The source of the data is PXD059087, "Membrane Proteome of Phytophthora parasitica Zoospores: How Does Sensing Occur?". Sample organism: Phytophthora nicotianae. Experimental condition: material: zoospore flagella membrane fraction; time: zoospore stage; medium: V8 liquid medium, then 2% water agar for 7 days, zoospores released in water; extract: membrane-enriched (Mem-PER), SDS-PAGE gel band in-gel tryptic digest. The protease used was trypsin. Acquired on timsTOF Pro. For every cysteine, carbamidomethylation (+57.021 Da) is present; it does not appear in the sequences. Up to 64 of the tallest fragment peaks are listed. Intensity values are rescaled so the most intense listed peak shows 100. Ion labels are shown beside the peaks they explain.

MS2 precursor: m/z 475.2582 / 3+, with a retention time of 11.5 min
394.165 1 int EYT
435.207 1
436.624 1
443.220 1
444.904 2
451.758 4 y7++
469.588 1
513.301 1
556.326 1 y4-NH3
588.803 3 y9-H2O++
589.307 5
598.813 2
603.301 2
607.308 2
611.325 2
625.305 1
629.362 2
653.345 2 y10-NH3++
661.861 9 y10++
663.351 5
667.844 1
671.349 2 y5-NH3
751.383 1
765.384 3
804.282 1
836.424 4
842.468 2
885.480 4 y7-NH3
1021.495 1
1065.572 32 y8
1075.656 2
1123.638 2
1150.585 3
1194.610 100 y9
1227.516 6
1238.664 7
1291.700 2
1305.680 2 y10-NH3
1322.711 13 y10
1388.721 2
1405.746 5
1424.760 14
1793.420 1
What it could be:
1) TKEYTLDEIRR (0.90)
Modified residues: none; Chemical formula: C61H102N18O21; Calculated mass: 1422.7467 Da; Intensity explained: 67%; Bond coverage: 4 of 10; Protein match: Uncharacterized protein (AM587_10014839, W2NY22); Residues: 2-12; Species: Phytophthora nicotianae